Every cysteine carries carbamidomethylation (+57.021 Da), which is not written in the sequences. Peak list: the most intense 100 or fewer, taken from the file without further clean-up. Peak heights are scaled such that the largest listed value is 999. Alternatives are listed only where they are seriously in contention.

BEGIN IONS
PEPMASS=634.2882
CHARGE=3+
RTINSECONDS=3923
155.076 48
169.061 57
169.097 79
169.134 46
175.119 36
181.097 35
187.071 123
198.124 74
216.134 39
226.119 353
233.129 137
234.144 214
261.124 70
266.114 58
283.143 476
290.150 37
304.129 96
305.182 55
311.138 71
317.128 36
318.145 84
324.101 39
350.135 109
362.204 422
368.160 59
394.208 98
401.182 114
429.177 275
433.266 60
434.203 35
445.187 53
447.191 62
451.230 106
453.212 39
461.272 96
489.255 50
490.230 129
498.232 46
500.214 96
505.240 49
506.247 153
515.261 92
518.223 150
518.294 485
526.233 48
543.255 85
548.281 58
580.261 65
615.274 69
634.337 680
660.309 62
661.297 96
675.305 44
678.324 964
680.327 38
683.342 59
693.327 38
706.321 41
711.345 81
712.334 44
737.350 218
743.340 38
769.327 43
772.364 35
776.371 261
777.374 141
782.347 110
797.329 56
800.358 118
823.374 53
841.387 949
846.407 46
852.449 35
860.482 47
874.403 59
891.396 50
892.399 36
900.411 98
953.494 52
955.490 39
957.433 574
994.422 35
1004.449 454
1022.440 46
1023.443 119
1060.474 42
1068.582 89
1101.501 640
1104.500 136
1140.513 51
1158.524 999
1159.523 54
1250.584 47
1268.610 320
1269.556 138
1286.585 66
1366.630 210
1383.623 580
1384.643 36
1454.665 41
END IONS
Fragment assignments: 234.144 y2, 305.182 y3, 362.204 y4, 461.272 y5, 518.294 y6, 678.324 y7, 841.387 y8, 1004.449 y9, 1101.501 y10, 1158.524 y11, 1286.585 y12, 1454.665 y14, 776.371 y15++, 187.071 b2, 350.135 b3, 447.191 b4, 518.223 b5, 615.274 b6, 743.340 b7, 800.358 b8, 1060.474 b10, 216.134 y2-H2O, 660.309 y7-H2O, 661.297 y7-NH3, 823.374 y8-H2O, 1140.513 y11-H2O, 1269.556 y12-NH3, 169.061 b2-H2O, 429.177 b4-H2O, 500.214 b5-H2O, 782.347 b8-H2O, 490.230 a5, 772.364 a8, 169.097 internal PA, 198.124 internal PQ-CO, 226.119 internal PQ, 233.129 internal YP-CO, 261.124 internal YP, 283.143 internal PQG, 317.128 internal CGV, 318.145 internal GYP, 324.101 internal YC, 394.208 internal PAPQ, 451.230 internal PAPQG, 543.255 internal PQGPY, 548.281 internal PAPQGP, 706.321 internal PQGPYY, 1159.523 y11 iso1
Candidate: EGYPAPQGPYYCGVGASK (99%)
PTMs: only the fixed ones; Molecular formula: C85H121N21O27S; Calculated mass: 1899.8461 Da; Error: -1.8 ppm; Backbone bonds with an ion: 15 of 17; Precursor neutral mass: 1899.843 Da; Order not fixed by the main ion series: E1-G2, S17-K18

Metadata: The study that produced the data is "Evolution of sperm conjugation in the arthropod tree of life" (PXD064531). Recorded for this sample: organism: Cuerna striata; material: spermatostyles (pooled from several males); extract: SDS-PAGE gel slice, in-gel tryptic digest; fraction: gel slice 2. The digesting enzyme was trypsin. The measurements were made on Orbitrap Fusion Lumos.